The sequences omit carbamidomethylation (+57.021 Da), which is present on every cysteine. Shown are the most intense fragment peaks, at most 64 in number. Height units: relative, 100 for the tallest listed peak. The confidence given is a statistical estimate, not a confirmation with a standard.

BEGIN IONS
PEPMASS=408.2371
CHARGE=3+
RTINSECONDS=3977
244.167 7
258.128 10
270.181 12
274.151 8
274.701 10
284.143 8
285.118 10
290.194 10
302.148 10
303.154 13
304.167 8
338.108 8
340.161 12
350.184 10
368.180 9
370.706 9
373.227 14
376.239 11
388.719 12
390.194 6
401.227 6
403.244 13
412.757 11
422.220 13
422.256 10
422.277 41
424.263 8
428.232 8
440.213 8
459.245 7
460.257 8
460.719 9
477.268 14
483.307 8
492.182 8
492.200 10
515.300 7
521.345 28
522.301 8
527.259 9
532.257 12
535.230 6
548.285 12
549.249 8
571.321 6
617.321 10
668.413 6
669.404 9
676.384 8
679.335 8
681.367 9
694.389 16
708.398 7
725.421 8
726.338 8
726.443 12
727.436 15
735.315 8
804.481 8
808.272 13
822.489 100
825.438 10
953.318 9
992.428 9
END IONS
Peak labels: b3 270.181 | int. PGF 302.148 | int. GFV 304.167 | y3 422.277 | y8 2+ 477.268 | y4 521.345 | int. PGFVF 548.285 | y5 668.413 | int. PGFVFK 676.384 | y7 822.489
Candidate: VGIMPGFVFKK
Confidence: confident
Formula: C60H95N13O12S
Calculated mass: 1221.6944 Da
Precursor mass error: -4.0 ppm
Matched intensity: 32%
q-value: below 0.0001
Source protein: Succinate--CoA ligase [ADP-forming] subunit alpha (sucD, A0A1J7CGN8)
Order taken from the database: V1-I3, P5-G6, F9-K11

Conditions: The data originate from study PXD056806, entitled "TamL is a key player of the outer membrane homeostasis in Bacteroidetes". Sample origin: Flavobacterium johnsoniae. Experimental condition: medium: CYE medium. enzyme=trypsin. Acquisition instrument: timsTOF Pro.